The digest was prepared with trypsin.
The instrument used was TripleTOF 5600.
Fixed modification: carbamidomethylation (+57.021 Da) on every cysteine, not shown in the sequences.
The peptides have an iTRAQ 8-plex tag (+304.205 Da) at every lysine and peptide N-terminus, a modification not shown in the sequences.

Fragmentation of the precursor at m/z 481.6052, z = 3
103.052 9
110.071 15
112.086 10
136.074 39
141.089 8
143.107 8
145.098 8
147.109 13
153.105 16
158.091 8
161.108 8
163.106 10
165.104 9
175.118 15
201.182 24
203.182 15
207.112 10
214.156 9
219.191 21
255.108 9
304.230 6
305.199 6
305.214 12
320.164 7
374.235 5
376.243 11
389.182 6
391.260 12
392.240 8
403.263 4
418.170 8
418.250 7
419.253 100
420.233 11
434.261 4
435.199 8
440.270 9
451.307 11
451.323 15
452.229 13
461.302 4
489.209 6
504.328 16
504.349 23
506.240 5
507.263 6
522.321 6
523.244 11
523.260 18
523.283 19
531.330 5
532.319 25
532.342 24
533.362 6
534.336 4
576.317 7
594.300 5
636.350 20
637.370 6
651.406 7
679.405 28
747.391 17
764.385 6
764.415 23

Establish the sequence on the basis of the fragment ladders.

A precursor at m/z 481.6052 with charge 3+ means a neutral mass of 1441.794 Da.

y series, read from the C-terminus, starting from water plus a proton (19.018):
y1 175.118: +156.100 = R
y3 452.229: +277.111 = a gap (could be N + Y, in either order)
y4 523.260: +71.031 = A
y5 636.350: +113.090 = L/I
y6 764.415: +128.065 = Q
Gap from the last y ion to MH+: 678.39 = a gap (residues unknown)

b series (read from the N-terminus; start 1.007, a proton):
b1 419.253: +418.246 = N with the terminal +304.21
b2 532.342: +113.089 = L/I
b3 679.405: +147.063 = F

Putting the steps together: NLFQLA<gap 277.111>R. This is not a full sequence. I and L are not distinguished.

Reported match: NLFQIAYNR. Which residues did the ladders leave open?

The gap of 277.111 is YN, calculated 277.106.
Calculated mass 1441.798 Da; observed 1441.794 Da.

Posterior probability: 0.99
Annotated peaks: 175.118 (y1), 452.229 (y3), 523.260 (y4), 636.350 (y5), 764.415 (y6), 419.253 (b1), 532.342 (b2), 679.405 (b3), 158.091 (y1-NH3), 435.199 (y3-NH3), 506.240 (y4-NH3), 747.391 (y6-NH3), 391.260 (a1), 504.349 (a2), 651.406 (a3), 112.086 (immonium R-NH3), 136.074 (immonium Y), 305.214 (cleaved tag)